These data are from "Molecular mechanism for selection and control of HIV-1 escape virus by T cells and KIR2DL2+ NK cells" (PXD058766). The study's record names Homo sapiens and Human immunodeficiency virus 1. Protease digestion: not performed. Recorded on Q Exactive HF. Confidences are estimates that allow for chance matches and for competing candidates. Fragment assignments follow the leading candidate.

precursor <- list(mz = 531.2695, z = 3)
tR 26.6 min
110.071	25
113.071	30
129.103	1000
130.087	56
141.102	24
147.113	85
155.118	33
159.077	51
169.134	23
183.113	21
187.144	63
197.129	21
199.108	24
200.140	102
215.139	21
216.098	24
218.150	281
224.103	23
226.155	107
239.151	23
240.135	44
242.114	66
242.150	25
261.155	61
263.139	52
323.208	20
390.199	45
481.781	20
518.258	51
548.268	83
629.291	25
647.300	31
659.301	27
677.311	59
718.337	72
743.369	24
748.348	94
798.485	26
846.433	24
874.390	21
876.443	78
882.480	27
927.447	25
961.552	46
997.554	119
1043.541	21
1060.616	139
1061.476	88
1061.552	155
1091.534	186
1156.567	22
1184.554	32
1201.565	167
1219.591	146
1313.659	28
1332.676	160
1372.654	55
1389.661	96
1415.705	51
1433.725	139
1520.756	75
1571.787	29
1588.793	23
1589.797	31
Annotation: y1 +K (147.113), y2 +A (218.150), y4 +GD (390.199), y6 +GT (548.268), y7 +E (677.311), y8 +A (748.348), y9 +K (876.443), y11 +SQ (1091.534), y12 +Q (1219.591), y13 +L (1332.676), y14 +T (1433.725), y15 +S (1520.756), b2 +AS (159.077), y1-H2O (129.103), y1-NH3 (130.087), y2-H2O (200.140), y7-H2O (659.301), y14-H2O (1415.705), b3-H2O (242.114), internal GTG (216.098)
Suggested sequence: ASTLQSQKAEGTGDAK
P(correct): 0.99
Lower-ranked matches: none
Formula: C64H110N20O27
Monoisotopic mass: 1590.7849 Da
Precursor error: +1.1 ppm
Explained intensity: 58%
Backbone bonds with an ion: 12 of 15
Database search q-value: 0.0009
Protein: High mobility group nucleosome-binding domain-containing protein 4 (HMGN4, O00479)
Protein positions: 75-90
Measured neutral mass: 1590.787 Da